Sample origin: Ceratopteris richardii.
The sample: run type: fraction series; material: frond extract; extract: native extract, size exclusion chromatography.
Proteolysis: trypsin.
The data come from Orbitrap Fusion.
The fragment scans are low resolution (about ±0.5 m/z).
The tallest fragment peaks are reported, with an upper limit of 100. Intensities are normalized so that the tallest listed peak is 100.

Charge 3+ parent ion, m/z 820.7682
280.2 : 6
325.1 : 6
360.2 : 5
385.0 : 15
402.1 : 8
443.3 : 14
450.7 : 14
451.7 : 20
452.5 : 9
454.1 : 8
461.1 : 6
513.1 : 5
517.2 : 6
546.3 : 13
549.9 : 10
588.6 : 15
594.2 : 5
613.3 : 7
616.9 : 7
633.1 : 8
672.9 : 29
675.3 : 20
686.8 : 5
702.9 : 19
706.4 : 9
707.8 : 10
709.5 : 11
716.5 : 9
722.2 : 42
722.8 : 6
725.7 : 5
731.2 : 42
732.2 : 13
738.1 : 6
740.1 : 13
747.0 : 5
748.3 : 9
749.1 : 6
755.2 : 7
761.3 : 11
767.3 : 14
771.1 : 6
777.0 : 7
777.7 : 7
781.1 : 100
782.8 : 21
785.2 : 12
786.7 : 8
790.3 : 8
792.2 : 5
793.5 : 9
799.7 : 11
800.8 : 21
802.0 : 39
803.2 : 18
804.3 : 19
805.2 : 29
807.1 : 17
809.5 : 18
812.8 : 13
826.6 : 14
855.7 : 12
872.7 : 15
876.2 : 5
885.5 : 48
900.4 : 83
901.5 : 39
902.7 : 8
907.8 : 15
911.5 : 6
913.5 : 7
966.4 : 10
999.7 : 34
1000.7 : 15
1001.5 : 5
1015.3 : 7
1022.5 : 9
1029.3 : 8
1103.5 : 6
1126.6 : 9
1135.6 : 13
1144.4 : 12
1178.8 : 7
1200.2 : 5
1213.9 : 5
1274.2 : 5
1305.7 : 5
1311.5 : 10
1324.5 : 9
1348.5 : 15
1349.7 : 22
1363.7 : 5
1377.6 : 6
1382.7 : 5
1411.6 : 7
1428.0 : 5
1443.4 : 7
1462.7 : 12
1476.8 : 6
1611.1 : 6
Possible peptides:
  LGSEVTVVEFADTIVPSLDAEIR: 0.90
Mods: none; Molecular formula: C109H178N26O38; Error: +1.3 ppm; Bond coverage: 6 of 22; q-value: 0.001; Observed mass: 2459.283 Da
Marked peaks: 781.1 -> b15++; 900.4 -> y8; 722.2 -> b14-H2O++; 731.2 -> b14++; 901.5 -> y8 isotope; 999.7 -> y9; 675.3 -> b13++; 1000.7 -> y9 isotope; 1348.5 -> b13; 767.3 -> b8-H2O; 450.7 -> y8++; 785.2 -> b8 or y7-H2O; 1022.5 -> b20++; 716.5 -> y6; 402.1 -> y7++; 1382.7 -> y13-NH3